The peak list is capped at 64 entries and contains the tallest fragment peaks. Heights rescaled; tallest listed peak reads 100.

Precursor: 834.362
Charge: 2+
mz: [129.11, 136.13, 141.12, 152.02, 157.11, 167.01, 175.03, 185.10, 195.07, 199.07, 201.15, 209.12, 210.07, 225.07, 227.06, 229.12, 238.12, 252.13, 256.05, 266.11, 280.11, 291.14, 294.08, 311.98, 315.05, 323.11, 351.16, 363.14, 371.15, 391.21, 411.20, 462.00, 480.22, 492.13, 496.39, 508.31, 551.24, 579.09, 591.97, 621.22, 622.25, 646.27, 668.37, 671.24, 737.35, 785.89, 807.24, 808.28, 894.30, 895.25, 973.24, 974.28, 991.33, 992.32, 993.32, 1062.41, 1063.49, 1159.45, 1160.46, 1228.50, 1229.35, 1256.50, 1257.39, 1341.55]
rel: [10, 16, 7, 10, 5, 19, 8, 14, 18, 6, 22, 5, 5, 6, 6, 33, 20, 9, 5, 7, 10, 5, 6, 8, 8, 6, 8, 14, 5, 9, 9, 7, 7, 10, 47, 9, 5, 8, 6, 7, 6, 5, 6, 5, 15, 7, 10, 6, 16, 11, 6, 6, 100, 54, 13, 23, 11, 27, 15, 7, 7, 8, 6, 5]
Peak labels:
- y1, 175.03
- y3, 363.14
- y4, 492.13
- y5, 621.22
- y7, 807.24
- y8, 894.30
- y9, 991.33
- y9^2+, 496.39
- y10, 1062.41
- y11, 1159.45
- b2, 229.12
- y1-H2O, 157.11
- y9-NH3, 974.28
- y12-H3PO4, 1228.50
- y13-H3PO4, 1341.55
- y13-H3PO4^2+, 671.24
- b4-H3PO4, 411.20
- b5-H3PO4, 508.31
- a2, 201.15
- y7 isotope, 808.28
- y8 isotope, 895.25
- y9 isotope, 992.32
- y10 isotope, 1063.49
- y11 isotope, 1160.46
Peptide call: VELS[Phospho]PAPSGEEETSR
Posterior probability: 0.99
Modified residues: phosphorylation on S4
Calculated monoisotopic mass: 1666.7087 Da
Share of listed intensity explained: 58%
Measured neutral mass: 1666.709 Da
Order taken from the database: V1-E2, L3-S4, G9-E10, T13-S14

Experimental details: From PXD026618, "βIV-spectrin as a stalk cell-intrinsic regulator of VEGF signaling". Material from Mus musculus was analysed. Experimental condition: material: endothelial cells; extract: phosphopeptide enrichment, TiO2. Data acquired on Orbitrap Fusion Lumos. Fragment m/z values are accurate only to about 0.5.